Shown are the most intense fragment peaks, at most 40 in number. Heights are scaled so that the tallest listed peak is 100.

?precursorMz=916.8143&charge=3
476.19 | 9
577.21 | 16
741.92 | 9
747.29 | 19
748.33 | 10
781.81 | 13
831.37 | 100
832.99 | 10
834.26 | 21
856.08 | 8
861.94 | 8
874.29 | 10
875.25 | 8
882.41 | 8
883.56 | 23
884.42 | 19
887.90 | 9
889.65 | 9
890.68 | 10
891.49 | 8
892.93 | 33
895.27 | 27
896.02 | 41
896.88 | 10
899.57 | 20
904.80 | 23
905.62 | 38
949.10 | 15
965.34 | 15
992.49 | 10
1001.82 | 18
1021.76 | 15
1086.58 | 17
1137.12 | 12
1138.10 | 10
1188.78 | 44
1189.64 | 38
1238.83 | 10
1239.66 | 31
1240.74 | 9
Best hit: (cam)-LTTPTYGDLNHLVSLTMSGITTSLR
Certainty: 0.35
Runners-up: none
Observed mass: 2747.421 Da
Marked peaks: y22(2+) 1188.78, b16(2+) 892.93, b16-H2O(2+) 883.56, y8 834.26, y7 747.29, b18(2+) 1001.82, b20(2+) 1086.58, y5 577.21, b17-H2O(2+) 949.10, y9 965.34, b21(2+) 1137.12, b15-H2O(2+) 832.99, b18-H2O(2+) 992.49, y7 M+1 748.33, b13(2+) 741.92, y4 476.19

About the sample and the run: The proteins had been digested by trypsin. The fragments were produced by CID. Expect fragment mass errors of up to 0.5 m/z.